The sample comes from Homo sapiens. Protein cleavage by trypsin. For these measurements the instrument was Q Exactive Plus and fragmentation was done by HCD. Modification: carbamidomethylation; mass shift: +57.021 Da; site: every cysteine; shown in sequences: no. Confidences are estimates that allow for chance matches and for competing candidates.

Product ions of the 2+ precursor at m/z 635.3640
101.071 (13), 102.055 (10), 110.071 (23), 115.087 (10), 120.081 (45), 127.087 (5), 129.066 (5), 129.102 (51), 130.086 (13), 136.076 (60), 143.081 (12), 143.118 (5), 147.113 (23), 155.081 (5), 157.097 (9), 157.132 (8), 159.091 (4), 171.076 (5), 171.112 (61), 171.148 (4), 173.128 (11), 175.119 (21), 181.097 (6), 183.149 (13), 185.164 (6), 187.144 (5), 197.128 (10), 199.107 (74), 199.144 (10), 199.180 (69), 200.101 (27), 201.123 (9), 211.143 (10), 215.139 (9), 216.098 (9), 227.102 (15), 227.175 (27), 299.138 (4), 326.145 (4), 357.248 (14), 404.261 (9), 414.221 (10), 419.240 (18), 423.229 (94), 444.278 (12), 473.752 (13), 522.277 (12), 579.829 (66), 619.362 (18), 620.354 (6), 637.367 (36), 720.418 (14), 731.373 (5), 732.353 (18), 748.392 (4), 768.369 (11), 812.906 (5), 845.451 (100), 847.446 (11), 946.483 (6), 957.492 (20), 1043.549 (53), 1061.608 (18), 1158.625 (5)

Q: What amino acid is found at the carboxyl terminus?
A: Arginine, R.

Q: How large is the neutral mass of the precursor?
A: Taking the proton mass 1.00728 off the m/z and then multiplying by 2 gives 1268.713 Da.

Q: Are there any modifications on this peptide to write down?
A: The answer is no.

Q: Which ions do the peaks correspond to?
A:
175.119	y1
419.240	y3
619.362	y5
748.392	y6
845.451	y7
423.229	y7++
473.752	y8++
1043.549	y9
522.277	y9++
227.175	b2
731.373	y6-NH3
414.221	y7-H2O++
199.180	a2
102.055	immonium E
120.081	immonium F

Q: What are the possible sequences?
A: ILPTPETVPFR
Estimated confidence: 99%
Other possibilities: none close

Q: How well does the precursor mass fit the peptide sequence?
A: The calculated m/z comes out at 635.3637, for an error of +0.5 ppm.